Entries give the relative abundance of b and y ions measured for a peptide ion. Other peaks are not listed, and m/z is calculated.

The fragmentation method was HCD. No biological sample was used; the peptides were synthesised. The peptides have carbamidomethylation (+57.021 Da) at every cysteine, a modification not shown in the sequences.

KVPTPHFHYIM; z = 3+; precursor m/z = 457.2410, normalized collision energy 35
150.058 100 y1+
228.171 42 b2+
262.166 1 b5++
263.142 30 y2+
325.223 1 b3+
330.695 4 b6++
404.229 2 b7++
424.200 3 y6++
426.206 2 y3+
426.271 6 b4+
472.759 71 b8++
523.250 2 y8++
554.290 23 b9++
563.265 9 y4+
571.776 9 y9++
610.832 1 b10++
621.310 2 y10++
660.383 3 b6+
710.333 4 y5+
807.451 9 b7+
847.392 3 y6+
944.445 14 y7+
1045.492 2 y8+

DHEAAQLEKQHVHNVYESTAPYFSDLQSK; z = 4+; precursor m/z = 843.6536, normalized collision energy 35
147.113 16 y1+
234.145 15 y2+
253.093 73 b2+
362.203 11 y3+
382.136 41 b3+
453.173 27 b4+
475.287 29 y4+
508.583 5 b13+++
524.210 16 b5+
542.769 45 y9++
546.597 34 b14+++
579.620 33 b15+++
590.314 18 y5+
633.975 14 b16+++
644.307 5 b11++
652.269 29 b6+
676.989 32 b17+++
677.346 75 y6+
693.842 8 b12++
762.371 14 b13++
765.353 13 b7+
819.393 22 b14++
824.415 82 y7+
868.927 30 b15++
894.395 8 b8+
950.458 18 b16++
987.478 40 y8+
1014.980 16 b17++
1058.496 8 b18++
1084.531 100 y9+
1144.538 8 b20++
1155.568 14 y10+
1386.676 10 b12+

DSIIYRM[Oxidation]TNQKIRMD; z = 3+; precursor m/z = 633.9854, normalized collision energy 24
134.045 4 y1+
203.066 15 b2+
316.150 28 b3+
331.686 3 y5++
395.716 4 y6++
421.186 6 y3+
429.234 13 b4+
452.737 3 y7++
503.261 3 y8++
534.270 22 y4+
576.779 3 y9++
619.795 5 b10++
654.829 24 y10++
662.365 20 y5+
736.361 84 y11++
740.385 5 b12++
790.424 10 y6+
792.903 100 y12++
849.445 23 y13++
895.434 3 b7+
904.467 3 y7+
1238.583 3 b10+

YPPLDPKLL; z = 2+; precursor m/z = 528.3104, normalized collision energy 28
132.102 11 y1+
245.186 10 y2+
261.123 36 b2+
358.176 2 b3+
373.281 3 y3+
398.252 14 y7++
406.221 1 b7++
446.779 71 y8++
462.763 1 b8++
470.334 54 y4+
471.260 2 b4+
585.361 6 y5+
586.287 15 b5+
683.340 1 b6+
698.445 3 y6+
795.497 100 y7+
811.435 7 b7+
892.550 5 y8+
924.519 2 b8+

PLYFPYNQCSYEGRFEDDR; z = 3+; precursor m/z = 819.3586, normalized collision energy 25
175.119 7 y1+
211.144 44 b2+
290.146 21 y2+
374.207 43 b3+
405.173 1 y3+
447.707 2 y7++
521.276 19 b4+
618.329 1 b5+
681.284 1 y5+
717.291 1 y11++
838.342 3 y13++
894.406 1 y7+
919.874 4 y14++
968.400 100 y15++
1041.934 36 y16++
1083.965 4 b17++
1123.466 47 y17++
1180.008 9 y18++

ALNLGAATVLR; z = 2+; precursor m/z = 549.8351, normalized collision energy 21
175.119 3 y1+
185.128 17 b2+
288.203 5 y2+
299.171 51 b3+
344.211 1 y7++
387.271 5 y3+
400.753 1 y8++
412.255 29 b4+
457.775 28 y9++
469.277 7 b5+
488.319 13 y4+
514.317 4 y10++
540.314 7 b6+
559.356 25 y5+
611.351 3 b7+
630.393 19 y6+
687.415 100 y7+
712.399 1 b8+
800.499 18 y8+
811.467 1 b9+
914.542 20 y9+
924.551 1 b10+

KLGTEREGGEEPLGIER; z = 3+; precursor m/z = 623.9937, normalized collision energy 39
175.119 43 y1+
242.186 4 b2+
304.162 8 y2+
342.706 3 y6++
343.203 1 b6++
417.246 2 y3+
474.267 24 y4+
529.267 2 b10++
587.351 15 y5+
593.789 5 b11++
642.315 2 b12++
671.341 15 y12++
684.404 60 y6+
685.399 16 b6+
735.863 3 y13++
786.387 8 y14++
813.446 11 y7+
814.442 3 b7+
814.897 100 y15++
871.439 88 y16++
942.489 4 y8+
999.511 6 y9+
1056.532 15 y10+
1057.527 11 b10+
1185.575 9 y11+
1186.570 9 b11+

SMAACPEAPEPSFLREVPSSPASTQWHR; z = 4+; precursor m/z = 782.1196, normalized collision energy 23
175.119 2 y1+
219.080 12 b2+
290.117 24 b3+
312.178 1 y2+
361.154 18 b4+
407.701 1 y6++
491.746 7 y8++
498.257 1 y3+
521.185 16 b5+
535.262 1 y9++
618.237 1 b6+
626.316 1 y4+
627.305 7 y11++
676.839 7 y12++
694.689 5 y18+++
727.363 1 y5+
747.280 1 b7+
770.054 19 y20+++
793.733 11 y21+++
814.395 3 y6+
818.317 2 b8+
819.411 1 y14++
836.747 3 y22+++
869.098 100 y23+++
885.433 1 y7+
922.442 22 y24+++
936.935 1 b17++
946.121 1 y25+++
969.800 1 y26+++
982.485 4 y8+
993.003 1 y17++
1041.529 11 y18++
1069.517 1 y9+
1072.493 1 b20++
1106.051 2 y19++
1154.577 28 y20++
1190.096 7 y21++
1253.602 5 y11+
1254.617 5 y22++
1303.143 3 y23++
1352.671 1 y12+